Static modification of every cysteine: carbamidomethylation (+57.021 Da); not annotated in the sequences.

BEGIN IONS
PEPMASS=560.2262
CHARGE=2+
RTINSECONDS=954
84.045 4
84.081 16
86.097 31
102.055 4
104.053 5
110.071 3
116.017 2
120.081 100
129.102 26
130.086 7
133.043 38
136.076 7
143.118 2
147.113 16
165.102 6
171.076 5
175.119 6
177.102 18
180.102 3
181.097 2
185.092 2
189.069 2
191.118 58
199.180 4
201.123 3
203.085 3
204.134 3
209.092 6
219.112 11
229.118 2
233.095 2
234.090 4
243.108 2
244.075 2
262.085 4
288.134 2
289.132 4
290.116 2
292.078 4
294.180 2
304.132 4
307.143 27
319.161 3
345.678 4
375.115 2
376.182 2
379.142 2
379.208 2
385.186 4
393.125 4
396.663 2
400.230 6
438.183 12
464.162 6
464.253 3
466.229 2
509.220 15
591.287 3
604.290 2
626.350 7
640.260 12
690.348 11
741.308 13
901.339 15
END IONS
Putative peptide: AFCTMAMCK (prob. 0.99)
Chemical formula: C45H74N12O13S4
Calculated mass: 1118.4381 Da
Intensity explained: 70%
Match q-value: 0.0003
Measured neutral mass: 1118.438 Da
Fragment annotation: immonium K-NH3 (84.081); immonium M (104.053); immonium F (120.081); y1-H2O (129.102); y1-NH3 (130.086); immonium C(cam) (133.043); y1 (147.113); a2 (191.118); int(MA) (203.085); b2 (219.112); int(TM) (233.095); int(CT-CO) (234.090); int(CT-H2O) (244.075); int(CT) (262.085); y2-H2O (289.132); y2-NH3 (290.116); int(MC) (292.078); int(TMA) (304.132); y2 (307.143); int(CTM-H2O) (375.115); b3 (379.142); int(CTM) (393.125); y3 (438.183); int(CTMA) (464.162); y4 (509.220); y5 (640.260); y6 (741.308); y7 (901.339)

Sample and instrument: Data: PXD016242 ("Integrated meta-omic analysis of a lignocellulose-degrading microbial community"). Conditions of this sample: organism: SEM1b microbial consortium (Ruminiclostridium thermocellum, Coprothermobacter proteolyticus, Methanothermobacter thermautotrophicus and others); material: cells from culture; medium: spruce cellulose medium; time: 13 h. Protease for the digest: trypsin. Precursors were fragmented using HCD; instrument: Q Exactive.